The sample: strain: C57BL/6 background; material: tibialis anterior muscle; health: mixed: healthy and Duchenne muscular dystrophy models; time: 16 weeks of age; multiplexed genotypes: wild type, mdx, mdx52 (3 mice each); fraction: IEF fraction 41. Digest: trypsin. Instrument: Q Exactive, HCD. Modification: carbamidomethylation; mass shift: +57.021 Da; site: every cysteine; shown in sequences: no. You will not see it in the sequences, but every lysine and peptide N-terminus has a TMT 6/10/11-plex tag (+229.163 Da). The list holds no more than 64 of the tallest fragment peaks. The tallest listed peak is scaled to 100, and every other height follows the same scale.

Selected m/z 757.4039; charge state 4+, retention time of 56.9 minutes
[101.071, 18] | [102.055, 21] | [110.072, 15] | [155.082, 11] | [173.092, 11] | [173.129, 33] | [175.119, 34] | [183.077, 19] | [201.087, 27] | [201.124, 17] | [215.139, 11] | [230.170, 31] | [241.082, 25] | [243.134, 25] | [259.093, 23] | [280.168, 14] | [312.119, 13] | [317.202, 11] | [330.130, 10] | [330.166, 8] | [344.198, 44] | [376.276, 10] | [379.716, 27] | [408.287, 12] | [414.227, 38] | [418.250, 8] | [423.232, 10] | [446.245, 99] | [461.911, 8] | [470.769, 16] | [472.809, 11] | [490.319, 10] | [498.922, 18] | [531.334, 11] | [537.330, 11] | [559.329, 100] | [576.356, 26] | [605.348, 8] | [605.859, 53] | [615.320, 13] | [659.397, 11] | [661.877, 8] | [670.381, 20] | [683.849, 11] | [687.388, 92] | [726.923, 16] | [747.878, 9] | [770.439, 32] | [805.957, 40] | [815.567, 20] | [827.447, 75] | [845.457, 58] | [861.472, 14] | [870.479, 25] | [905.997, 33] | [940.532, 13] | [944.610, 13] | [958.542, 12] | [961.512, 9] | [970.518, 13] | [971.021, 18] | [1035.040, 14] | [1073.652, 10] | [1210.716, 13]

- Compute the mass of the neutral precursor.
  Evaluating 4 × (m/z − 1.00728) gives 3025.586 Da.

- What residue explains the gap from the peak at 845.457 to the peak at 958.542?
  For a gap of 113.085, the match is leucine or isoleucine (L/I), with residue mass 113.084.

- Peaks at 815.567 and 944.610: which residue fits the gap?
  The peaks are 129.043 apart, matching glutamate (E) with residue mass 129.043.

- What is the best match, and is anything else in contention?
  SELQASLEEAEASLEHEEGKILR (0.90)

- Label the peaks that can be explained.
  101.071 -> imm. Q, 102.055 -> imm. E, 110.072 -> imm. H, 173.092 -> int EA-CO, 173.129 -> int SL-CO, 175.119 -> y1, 183.077 -> int EA-H2O, 201.087 -> int EA, 201.124 -> int SL, 215.139 -> int EL-CO, 230.170 -> intact tag, 241.082 -> int EE-H2O, 243.134 -> int EL, 259.093 -> int EE, 312.119 -> int EEA-H2O, 317.202 -> b1, 330.130 -> int EEA, 330.166 -> int SLE, 408.287 -> y5^2, 418.250 -> a2, 446.245 -> b2, 472.809 -> y6^2, 531.334 -> a3, 537.330 -> y7^2, 559.329 -> b3, 605.859 -> y8^2, 659.397 -> a4, 670.381 -> y9^2, 687.388 -> b4, 726.923 -> y10^2, 770.439 -> y11^2, 805.957 -> y12^2, 815.567 -> y5, 827.447 -> b6-H2O, 845.457 -> b6, 861.472 -> y13-H2O^2, 870.479 -> y13^2, 905.997 -> y14^2, 940.532 -> b7-H2O, 944.610 -> y6, 958.542 -> b7, 961.512 -> y15-H2O^2, 970.518 -> y15^2, 971.021 -> y15^2+i, 1035.040 -> y16^2, 1073.652 -> y7, 1210.716 -> y8

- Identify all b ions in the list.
  b1, b2, b3, b4, b6 and b7.

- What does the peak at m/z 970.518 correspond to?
  Peak at m/z 970.518, assigned y15^2: the last 15 residues (EAEASLEHEEGKILR), charge 2+.

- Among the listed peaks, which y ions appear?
  y1, y5, y6, y7, y8, y9, y10, y11, y12, y13, y14, y15 and y16.